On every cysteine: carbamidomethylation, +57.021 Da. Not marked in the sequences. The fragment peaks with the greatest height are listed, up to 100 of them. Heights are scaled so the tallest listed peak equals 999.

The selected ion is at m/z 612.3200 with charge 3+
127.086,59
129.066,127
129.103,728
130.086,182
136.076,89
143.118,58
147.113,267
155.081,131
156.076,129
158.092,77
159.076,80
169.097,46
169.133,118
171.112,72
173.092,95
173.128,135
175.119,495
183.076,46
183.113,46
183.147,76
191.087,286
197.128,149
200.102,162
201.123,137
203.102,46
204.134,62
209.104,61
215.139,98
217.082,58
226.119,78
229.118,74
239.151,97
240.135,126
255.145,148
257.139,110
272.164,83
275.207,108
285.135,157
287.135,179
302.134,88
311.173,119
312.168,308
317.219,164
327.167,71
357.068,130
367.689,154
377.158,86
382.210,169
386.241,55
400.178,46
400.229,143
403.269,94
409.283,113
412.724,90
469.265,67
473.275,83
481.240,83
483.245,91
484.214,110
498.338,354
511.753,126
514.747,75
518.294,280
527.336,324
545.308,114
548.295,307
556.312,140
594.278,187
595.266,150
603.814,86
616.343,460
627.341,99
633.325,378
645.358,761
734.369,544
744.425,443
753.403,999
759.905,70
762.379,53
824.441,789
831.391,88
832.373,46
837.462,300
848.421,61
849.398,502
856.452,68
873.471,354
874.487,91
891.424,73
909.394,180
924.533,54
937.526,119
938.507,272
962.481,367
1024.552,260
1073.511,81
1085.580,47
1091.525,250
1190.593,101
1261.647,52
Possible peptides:
* KSGTVTAVELDTN[+0.9840]DQKK	very strong, 99%
Modified residues: deamidation on N13 | Molecular formula: C76H131N21O31 | Error: +3.4 ppm | Bond coverage: 11 of 16 | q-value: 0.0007 | Order not shown by the fragments: K1-V5, T6-A7
Assigned peaks: [(129.10, "y1-H2O"), (130.09, "y1-NH3"), (147.11, "y1"), (255.15, "b3-H2O"), (272.16, "int(VTA)"), (275.21, "y2"), (367.69, "y6++"), (386.24, "y3-NH3"), (403.27, "y3"), (473.28, "b5"), (518.29, "y4"), (556.31, "b6-H2O"), (627.34, "b7-H2O"), (633.33, "y5"), (645.36, "b7"), (734.37, "y6"), (744.43, "b8"), (831.39, "y7-H2O"), (832.37, "y7-NH3"), (849.40, "y7"), (856.45, "b9-NH3"), (873.47, "b9"), (962.48, "y8"), (1073.51, "y9-H2O"), (1091.53, "y9"), (1190.59, "y10")]

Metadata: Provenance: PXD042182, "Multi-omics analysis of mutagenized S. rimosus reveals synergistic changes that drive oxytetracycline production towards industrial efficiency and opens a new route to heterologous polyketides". The sample comes from Streptomyces rimosus subsp. rimosus. Multi-omics comparison of wild-type Streptomyces rimosus with a classical-mutagenesis oxytetracycline hyperproducer, and a derivative in which the oxytetracycline cluster was deleted, grown in mannitol minimal medium. Label-free proteomes were taken during the oxytetracycline production phase (24 h) in biological triplicates. The runs here are MaxQuant peak-list partitions that each contain spectra from all samples. Sample details: material: cells. Protein cleavage by trypsin. Acquisition was done on Q Exactive HF. Fragment peaks have been charge-reduced to 1+ wherever their charge could be determined.